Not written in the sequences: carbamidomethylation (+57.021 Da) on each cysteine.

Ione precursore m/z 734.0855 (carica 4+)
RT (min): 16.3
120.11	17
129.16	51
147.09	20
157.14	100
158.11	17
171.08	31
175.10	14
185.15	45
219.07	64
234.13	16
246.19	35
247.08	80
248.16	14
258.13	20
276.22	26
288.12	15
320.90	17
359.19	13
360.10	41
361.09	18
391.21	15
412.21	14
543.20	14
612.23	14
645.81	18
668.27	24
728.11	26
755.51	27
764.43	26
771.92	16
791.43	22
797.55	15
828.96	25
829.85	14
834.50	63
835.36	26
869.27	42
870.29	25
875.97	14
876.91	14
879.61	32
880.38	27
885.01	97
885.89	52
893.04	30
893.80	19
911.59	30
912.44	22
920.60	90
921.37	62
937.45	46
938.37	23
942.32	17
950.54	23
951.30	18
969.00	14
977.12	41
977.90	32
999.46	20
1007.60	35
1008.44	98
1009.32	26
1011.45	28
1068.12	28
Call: KKPSQVMNFDSEEEDTAKPMSYDEK (0.99)
Calculated mass: 2932.3107 Da
Mass error: +0.8 ppm
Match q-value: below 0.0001
Source protein: Homeotic protein female sterile (fs(1)h, P13709)
Protein's organism: Drosophila melanogaster
Observed mass: 2932.313 Da
Order not fixed by the main ion series: K1-V6, N8-F9, D10-E12, E13-A17, P19-Y22
Annotated peaks:
| m/z | ion |
|---|---|
| 120.11 | immonium F |
| 129.16 | b2++ or y1-H2O |
| 147.09 | y1 |
| 258.13 | y2-H2O |
| 276.22 | y2 |
| 391.21 | y3 |
| 668.27 | b6 |
| 771.92 | y13++ |
| 869.27 | y7 |
| 870.29 | y7 13C |
| 937.45 | y16++ |
| 969.00 | b17++ |
| 1068.12 | y18++ |

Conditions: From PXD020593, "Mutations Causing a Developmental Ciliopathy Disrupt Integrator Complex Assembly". The study's record names Drosophila melanogaster and Homo sapiens. Recorded for this sample: strain: S2. Proteolysis was carried out with trypsin. Acquisition was done on Orbitrap Fusion. Fragment tolerance: 0.5 m/z.